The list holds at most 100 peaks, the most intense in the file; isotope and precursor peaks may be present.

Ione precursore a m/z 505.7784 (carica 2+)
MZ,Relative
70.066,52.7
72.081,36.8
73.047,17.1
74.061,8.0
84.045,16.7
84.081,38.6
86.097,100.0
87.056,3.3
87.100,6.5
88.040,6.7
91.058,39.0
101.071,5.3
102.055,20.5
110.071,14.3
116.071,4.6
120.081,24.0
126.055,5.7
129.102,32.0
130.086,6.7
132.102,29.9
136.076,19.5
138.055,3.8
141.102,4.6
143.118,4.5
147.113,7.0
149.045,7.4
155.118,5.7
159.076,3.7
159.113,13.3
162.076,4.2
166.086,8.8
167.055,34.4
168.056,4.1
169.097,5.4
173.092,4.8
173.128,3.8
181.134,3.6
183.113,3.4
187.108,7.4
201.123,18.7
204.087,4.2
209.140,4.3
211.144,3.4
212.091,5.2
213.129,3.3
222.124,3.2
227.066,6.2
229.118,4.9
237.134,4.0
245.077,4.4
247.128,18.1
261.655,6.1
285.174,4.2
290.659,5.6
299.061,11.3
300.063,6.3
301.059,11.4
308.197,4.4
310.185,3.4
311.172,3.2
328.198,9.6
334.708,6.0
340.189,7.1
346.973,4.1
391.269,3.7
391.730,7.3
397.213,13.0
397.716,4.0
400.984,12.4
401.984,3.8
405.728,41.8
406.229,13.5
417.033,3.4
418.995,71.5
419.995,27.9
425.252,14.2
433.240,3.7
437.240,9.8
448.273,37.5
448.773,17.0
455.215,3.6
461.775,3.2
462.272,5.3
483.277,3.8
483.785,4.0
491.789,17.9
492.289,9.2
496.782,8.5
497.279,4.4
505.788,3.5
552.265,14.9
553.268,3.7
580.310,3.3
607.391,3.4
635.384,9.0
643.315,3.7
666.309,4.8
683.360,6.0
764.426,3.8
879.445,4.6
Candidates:
* KQAPPLEDI: confident, 98%
PTMs: none
Elemental formula: C45H75N11O15
Precursor mass error: -2.1 ppm
Bonds covered: 6 of 8
Protein match: Mitogen-activated protein kinase kinase kinase 8 (MAP3K8, P41279)
Residues: 345-353
Fragment matches: 132.102 y1 +I | 247.128 y2 +D | 683.360 y6 | 328.198 b3 +KQA | 425.252 b4 +P | 213.129 b4^2 | 261.655 b5^2 +P | 635.384 b6 +L | 764.426 b7 +E | 879.445 b8 +D | 229.118 y2-H2O | 310.185 b3-H2O | 311.172 b3-NH3 | 607.391 a6 | 308.197 int. PPL | 340.189 int. PLE | 437.240 int. PPLE | 455.215 int. PLED | 552.265 int. PPLED | 70.066 imm P | 84.045 imm E-H2O | 84.081 imm K-NH3 | 86.097 imm L/I | 88.040 imm D | 101.071 imm Q | 102.055 imm E | 87.100 imm L/I iso1 | 553.268 int. PPLED iso1

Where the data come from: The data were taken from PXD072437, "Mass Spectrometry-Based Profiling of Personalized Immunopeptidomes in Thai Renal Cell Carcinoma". Organism(s): Homo sapiens. Conditions of this sample: material: kidney tumour tissue; clinical group: renal cell carcinoma; extract: HLA class I immunopeptides (W6/32 immunoprecipitation); fraction: 2. Protease treatment was omitted before the peptides were measured. Acquired on Q Exactive HF.